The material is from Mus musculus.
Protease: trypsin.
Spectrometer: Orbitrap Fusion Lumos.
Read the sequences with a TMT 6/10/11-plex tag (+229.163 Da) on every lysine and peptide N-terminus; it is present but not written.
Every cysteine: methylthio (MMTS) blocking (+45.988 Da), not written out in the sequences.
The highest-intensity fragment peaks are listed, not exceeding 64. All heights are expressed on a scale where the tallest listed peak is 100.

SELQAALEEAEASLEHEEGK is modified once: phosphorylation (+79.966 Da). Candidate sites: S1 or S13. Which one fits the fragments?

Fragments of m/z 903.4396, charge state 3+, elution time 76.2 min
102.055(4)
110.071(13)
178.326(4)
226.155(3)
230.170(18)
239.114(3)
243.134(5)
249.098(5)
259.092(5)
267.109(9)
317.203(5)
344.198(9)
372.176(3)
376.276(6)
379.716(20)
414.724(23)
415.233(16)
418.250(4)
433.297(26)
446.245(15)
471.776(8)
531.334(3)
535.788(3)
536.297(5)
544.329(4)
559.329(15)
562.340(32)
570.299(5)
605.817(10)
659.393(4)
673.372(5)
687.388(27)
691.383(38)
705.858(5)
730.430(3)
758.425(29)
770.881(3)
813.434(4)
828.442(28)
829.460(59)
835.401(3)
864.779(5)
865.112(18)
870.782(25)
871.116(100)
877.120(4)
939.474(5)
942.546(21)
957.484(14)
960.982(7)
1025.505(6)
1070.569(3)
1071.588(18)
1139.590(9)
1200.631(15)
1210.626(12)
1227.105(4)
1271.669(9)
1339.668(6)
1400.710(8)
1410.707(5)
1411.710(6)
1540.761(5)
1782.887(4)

S13 fits b4 at 687.388, b5 at 758.425 and b6 at 829.460; the alternative, S1, fails to. The modification lies on S13, hence SELQAALEEAEAS[Phospho]LEHEEGK.

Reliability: 99%
Matched peaks: 376.276 (y1); 433.297 (y2); 562.340 (y3); 691.383 (y4); 828.442 (y5); 414.724 (y5(2+)); 957.484 (y6); 1070.569 (y7); 535.788 (y7(2+)); 317.203 (b1); 446.245 (b2); 559.329 (b3); 687.388 (b4); 758.425 (b5); 829.460 (b6); 942.546 (b7); 1071.588 (b8); 1200.631 (b9); 1271.669 (b10); 1400.710 (b11); 544.329 (y3-18); 673.372 (y4-18); 939.474 (y6-18); 1139.590 (y8-98); 570.299 (y8-98(2+)); 1210.626 (y9-98); 605.817 (y9-98(2+)); 1339.668 (y10-98); 1410.707 (y11-98); 705.858 (y11-98(2+)); 1540.761 (b13-98); 1782.887 (b15-98); 418.250 (a2); 531.334 (a3); 659.393 (a4); 730.430 (a5); 870.782 (p-98(3+)); 239.114 (EH-28 internal); 243.134 (EL internal); 249.098 (EH-18 internal); 259.092 (EE internal); 267.109 (EH internal); 372.176 (LEE internal); 102.055 (immonium E); 110.071 (immonium H); 230.170 (intact tag); 1411.710 (y11-98 13C)